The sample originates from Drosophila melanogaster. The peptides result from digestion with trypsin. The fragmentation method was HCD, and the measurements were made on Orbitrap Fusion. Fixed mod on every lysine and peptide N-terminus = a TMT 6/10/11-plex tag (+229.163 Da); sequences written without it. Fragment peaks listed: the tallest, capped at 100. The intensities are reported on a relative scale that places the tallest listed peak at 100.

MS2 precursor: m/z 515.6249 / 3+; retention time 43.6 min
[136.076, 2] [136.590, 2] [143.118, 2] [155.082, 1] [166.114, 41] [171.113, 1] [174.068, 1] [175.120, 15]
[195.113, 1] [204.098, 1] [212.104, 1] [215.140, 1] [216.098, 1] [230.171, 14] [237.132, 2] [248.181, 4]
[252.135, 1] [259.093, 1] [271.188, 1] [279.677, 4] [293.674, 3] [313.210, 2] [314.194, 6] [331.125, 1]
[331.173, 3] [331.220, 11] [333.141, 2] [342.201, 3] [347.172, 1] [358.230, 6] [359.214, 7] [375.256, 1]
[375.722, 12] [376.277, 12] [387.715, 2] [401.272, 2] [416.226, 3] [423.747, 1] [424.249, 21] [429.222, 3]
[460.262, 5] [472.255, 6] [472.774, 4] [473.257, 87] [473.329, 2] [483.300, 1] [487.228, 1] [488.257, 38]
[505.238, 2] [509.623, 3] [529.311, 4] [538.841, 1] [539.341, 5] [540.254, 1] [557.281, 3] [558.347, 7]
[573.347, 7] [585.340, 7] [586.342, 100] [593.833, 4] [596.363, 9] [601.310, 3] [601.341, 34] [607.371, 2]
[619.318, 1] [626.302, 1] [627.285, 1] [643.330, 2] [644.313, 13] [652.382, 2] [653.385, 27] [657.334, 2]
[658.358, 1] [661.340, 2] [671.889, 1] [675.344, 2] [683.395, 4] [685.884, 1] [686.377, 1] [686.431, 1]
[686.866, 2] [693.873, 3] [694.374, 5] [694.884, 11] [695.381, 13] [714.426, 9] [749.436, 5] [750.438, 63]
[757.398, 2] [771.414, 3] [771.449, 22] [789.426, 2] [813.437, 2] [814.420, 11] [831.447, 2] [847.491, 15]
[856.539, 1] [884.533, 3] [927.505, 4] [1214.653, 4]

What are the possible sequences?
EEILGLSQDRR
Estimated probability: 0.99

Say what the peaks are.
y2++ (166.114); b2 (488.257); b3 (601.341); b5 (771.449); y1 (175.120); cleaved tag (230.171); y5-NH3 (644.313); y7-NH3 (814.420); y2 (331.220); b4 (714.426); a3 (573.347); b1 (359.214); y2-NH3 (314.194); a2 (460.262); y8++ (472.774); y9++ (529.311); y10++ (593.833); y8-NH3 (927.505); b9 (1214.653); precursor-H2O+++ (509.623); y4-NH3 (557.281); y5++ (331.173); y3-NH3 (429.222); y7++ (416.226); b6 (884.533); y5-H2O (643.330); y6-NH3 (757.398); y5 (661.340); y7-H2O (813.437); y7 (831.447); y2-H2O (313.210); y6++ (387.715); int. SQDR (487.228); b10++ (685.884); int. SQD (331.125); a6 (856.539); a4 (686.431)

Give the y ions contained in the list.
y1, y2, y5, y6, y7, y8, y9 and y10.

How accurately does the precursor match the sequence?
Computed m/z 515.6246, giving +0.5 ppm error.